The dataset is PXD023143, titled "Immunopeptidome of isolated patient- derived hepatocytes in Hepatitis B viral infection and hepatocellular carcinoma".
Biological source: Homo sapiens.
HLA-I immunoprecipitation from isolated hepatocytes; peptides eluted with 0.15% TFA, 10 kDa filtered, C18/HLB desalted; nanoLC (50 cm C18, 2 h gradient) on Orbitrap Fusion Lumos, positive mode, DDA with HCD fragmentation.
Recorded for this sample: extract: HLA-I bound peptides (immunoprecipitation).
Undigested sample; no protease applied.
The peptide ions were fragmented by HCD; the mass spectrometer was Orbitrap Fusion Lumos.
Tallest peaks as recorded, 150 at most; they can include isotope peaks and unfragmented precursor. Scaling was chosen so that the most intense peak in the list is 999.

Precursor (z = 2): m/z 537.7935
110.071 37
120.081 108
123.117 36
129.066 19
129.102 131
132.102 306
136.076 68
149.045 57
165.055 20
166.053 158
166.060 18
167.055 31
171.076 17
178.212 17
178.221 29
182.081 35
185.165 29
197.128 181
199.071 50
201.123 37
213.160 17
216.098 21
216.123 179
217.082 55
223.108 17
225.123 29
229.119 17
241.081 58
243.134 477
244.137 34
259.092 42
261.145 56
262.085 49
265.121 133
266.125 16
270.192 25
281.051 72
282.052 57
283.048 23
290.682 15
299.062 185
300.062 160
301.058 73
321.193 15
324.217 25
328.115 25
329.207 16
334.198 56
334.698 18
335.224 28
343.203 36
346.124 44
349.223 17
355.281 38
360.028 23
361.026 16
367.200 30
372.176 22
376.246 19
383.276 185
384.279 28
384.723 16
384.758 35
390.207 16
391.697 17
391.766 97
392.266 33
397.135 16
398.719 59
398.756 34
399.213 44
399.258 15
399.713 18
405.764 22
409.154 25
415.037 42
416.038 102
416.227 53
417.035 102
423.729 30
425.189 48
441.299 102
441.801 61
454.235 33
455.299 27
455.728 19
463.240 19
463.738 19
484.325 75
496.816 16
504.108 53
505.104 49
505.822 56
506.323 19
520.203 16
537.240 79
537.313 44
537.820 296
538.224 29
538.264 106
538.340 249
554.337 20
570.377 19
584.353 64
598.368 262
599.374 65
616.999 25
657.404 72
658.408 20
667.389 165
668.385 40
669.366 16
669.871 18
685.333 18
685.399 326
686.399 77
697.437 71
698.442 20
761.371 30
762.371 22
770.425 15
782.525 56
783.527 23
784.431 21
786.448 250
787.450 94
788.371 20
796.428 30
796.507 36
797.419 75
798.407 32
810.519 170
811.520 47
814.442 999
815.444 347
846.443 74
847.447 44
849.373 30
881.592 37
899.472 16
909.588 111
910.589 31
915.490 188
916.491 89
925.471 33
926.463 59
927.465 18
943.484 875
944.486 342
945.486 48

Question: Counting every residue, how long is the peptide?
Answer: A total of 9 residues.

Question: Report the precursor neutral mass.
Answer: 1073.572 Da; that is (m/z − 1.00728) times 2.

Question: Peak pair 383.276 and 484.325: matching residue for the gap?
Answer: Gap 101.049: threonine (T), residue mass 101.048.

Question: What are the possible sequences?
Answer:
  RLITNSEEI | very high

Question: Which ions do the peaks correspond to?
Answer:
132.102  y1
199.071  int. SE-H2O
216.098  int. TN
217.082  int. SE
241.081  int. EE-H2O
243.134  y2-H2O
244.137  y2-H2O M+1
259.092  int. EE
261.145  y2
270.192  b2
290.682  b5-H2O 2+
328.115  int. SEE-H2O
334.198  b6-H2O 2+
334.698  b6-H2O 2+ M+1
343.203  b6 2+
346.124  int. SEE
355.281  a3
372.176  y3-H2O
383.276  b3
384.279  b3 M+1
398.719  b7-H2O 2+
399.213  b7-NH3 2+
399.713  b7-NH3 2+ M+1
463.240  b8-H2O 2+
463.738  b8-H2O 2+ M+1
484.325  b4
570.377  a5
598.368  b5
599.374  b5 M+1
657.404  a6
658.408  a6 M+1
667.389  b6-H2O
685.399  b6
686.399  b6 M+1
786.448  a7
787.450  a7 M+1
788.371  y7-NH3
796.428  b7-H2O
797.419  b7-NH3
814.442  b7
815.444  b7 M+1
915.490  a8
916.491  a8 M+1
925.471  b8-H2O
926.463  b8-NH3
927.465  b8-NH3 M+1
943.484  b8
944.486  b8 M+1
945.486  b8 M+2

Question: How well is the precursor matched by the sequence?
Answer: That is an error of +0.7 ppm, since the calculated m/z is 537.7931.